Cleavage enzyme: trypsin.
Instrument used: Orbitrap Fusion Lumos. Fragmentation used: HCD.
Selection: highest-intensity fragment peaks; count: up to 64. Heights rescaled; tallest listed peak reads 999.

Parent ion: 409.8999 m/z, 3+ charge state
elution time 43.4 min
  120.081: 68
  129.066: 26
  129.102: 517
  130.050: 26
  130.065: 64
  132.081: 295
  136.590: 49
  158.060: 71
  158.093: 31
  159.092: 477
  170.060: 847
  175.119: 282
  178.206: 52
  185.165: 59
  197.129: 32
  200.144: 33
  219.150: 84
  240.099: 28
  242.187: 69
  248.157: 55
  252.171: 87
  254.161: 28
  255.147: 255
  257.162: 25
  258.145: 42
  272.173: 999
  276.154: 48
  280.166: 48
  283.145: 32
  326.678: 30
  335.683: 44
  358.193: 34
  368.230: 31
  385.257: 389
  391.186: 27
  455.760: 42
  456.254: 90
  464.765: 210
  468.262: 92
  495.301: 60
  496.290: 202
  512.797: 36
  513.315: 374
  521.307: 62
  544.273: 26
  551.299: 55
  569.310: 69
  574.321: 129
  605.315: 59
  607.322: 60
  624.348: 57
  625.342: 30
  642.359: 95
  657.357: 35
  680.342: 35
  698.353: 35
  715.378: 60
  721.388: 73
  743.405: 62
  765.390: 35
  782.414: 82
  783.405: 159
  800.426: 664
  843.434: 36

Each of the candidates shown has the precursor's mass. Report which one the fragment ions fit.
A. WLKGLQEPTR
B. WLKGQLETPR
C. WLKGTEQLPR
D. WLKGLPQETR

Chosen: C (WLKGTEQLPR). Looking at matched b and y ions, we get 5 for A, 7 for B, 14 for C and 5 for D.

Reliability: secure, 99%
Assigned peaks: 136.590 (y2 2+); 158.093 (y1-NH3); 159.092 (imm W); 175.119 (y1); 242.187 (LK internal); 254.161 (y2-H2O); 255.147 (y2-NH3); 257.162 (y4 2+); 272.173 (y2); 358.193 (b6 2+); 368.230 (y3-NH3); 385.257 (y3); 455.760 (y8-H2O 2+); 456.254 (y8-NH3 2+); 464.765 (y8 2+); 468.262 (b4-NH3); 495.301 (y4-H2O); 496.290 (y4-NH3); 512.797 (y9-NH3 2+); 513.315 (y4); 521.307 (y9 2+); 569.310 (b5-NH3); 624.348 (y5-H2O); 642.359 (y5); 698.353 (b6-NH3); 715.378 (b6); 743.405 (y6); 782.414 (y7-H2O); 783.405 (y7-NH3); 800.426 (y7); 843.434 (b7)